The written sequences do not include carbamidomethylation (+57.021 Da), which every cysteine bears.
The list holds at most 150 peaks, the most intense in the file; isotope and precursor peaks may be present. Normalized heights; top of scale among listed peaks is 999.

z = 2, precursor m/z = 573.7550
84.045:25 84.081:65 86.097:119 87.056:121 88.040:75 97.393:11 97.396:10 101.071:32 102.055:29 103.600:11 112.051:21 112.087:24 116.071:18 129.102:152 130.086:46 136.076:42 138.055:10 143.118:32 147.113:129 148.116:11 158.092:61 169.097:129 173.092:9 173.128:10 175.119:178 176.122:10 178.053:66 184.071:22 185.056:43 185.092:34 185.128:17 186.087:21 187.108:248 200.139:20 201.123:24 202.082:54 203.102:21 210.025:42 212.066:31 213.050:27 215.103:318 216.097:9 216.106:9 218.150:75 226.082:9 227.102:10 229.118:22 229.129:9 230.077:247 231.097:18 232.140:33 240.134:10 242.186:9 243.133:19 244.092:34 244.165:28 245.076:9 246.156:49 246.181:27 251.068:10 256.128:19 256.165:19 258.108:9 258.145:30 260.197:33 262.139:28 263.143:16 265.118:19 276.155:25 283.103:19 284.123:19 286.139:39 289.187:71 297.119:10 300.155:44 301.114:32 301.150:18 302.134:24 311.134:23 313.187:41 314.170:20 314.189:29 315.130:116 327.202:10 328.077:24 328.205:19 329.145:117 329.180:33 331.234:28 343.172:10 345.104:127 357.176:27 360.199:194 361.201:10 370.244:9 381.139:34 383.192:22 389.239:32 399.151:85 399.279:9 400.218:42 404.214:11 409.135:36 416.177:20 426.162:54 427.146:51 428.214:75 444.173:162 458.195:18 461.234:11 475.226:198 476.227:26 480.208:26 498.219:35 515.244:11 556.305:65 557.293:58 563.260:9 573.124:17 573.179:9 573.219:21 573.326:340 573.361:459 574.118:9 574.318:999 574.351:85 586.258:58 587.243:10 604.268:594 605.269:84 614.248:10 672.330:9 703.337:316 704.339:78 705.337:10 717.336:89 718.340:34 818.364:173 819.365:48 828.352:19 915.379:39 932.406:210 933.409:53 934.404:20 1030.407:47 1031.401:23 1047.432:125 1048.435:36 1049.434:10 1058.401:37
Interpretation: VDNDVEDNAR (confidence 0.99)
Modified residues: none | Bond coverage: 9 of 9 | Source protein: Protein disulfide-isomerase (PLOB_00012322, A0ABN8QYD3) | Residues: 292-301 | Protein's organism: Porites lobata | Measured neutral mass: 1145.495 Da | Peptide ends: one end was not made by the enzyme
Identified fragments: 84.045 E-H2O immonium, 87.056 N immonium, 88.040 D immonium, 102.055 E immonium, 112.087 R-NH3 immonium, 158.092 y(1)-NH3, 175.119 y(1), 176.122 y(1) iso1, 186.087 internal NA, 187.108 a(2), 201.123 internal VE-CO, 202.082 internal DN-CO, 215.103 b(2), 216.106 b(2) iso1, 229.118 internal VE, 229.129 y(2)-NH3, 230.077 internal DN, 245.076 internal ED, 246.156 y(2), 301.114 internal DNA, 301.150 a(3), 311.134 b(3)-H2O, 329.145 b(3), 343.172 y(3)-NH3, 345.104 internal DND, 360.199 y(3), 361.201 y(3) iso1, 416.177 a(4), 426.162 b(4)-H2O, 427.146 b(4)-NH3, 444.173 b(4), 458.195 y(4)-NH3, 475.226 y(4), 476.227 y(4) iso1, 586.258 y(5)-H2O, 587.243 y(5)-NH3, 604.268 y(5), 605.269 y(5) iso1, 703.337 y(6), 704.339 y(6) iso1, 705.337 y(6) iso2, 818.364 y(7), 819.365 y(7) iso1, 915.379 y(8)-NH3, 932.406 y(8), 933.409 y(8) iso1, 934.404 y(8) iso2, 1030.407 y(9)-NH3, 1031.401 y(9)-NH3 iso1, 1047.432 y(9), 1048.435 y(9) iso1, 1049.434 y(9) iso2

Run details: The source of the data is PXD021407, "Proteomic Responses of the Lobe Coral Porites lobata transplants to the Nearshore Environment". The material is from Porites lobata. Proteolytic enzyme: trypsin. Instrument: Q Exactive (fragmentation by HCD).